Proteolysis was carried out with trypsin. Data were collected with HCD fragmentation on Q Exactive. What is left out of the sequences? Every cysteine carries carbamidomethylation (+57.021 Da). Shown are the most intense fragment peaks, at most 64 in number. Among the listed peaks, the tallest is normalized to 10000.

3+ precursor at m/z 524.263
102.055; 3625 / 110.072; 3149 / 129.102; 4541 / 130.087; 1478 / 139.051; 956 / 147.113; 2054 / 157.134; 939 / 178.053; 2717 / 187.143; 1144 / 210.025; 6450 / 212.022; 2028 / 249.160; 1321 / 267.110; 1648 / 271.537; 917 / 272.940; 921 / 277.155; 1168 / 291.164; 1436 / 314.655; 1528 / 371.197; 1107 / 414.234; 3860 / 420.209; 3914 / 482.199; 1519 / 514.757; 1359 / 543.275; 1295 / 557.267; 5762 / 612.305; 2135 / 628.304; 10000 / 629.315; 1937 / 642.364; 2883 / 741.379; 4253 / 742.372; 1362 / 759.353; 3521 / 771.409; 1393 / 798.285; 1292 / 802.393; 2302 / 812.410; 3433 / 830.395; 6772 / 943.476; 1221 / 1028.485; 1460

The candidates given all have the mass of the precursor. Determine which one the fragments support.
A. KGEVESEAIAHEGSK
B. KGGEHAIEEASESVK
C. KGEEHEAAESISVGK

It is A, KGEVESEAIAHEGSK.

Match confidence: 0.99
Peak identities: imm E 102.055, imm H 110.072, y1-H2O 129.102, y1-NH3 130.087, y1 147.113, HE internal 267.110, y3 291.164, y6^2+ 314.655, y7^2+ 371.197, b4 414.234, y4 420.209, y10^2+ 514.757, b5 543.275, y5 557.267, b6-H2O 612.305, y6 628.304, y7 741.379, b7 759.353, a8 802.393, b8 830.395, b9 943.476, y10 1028.485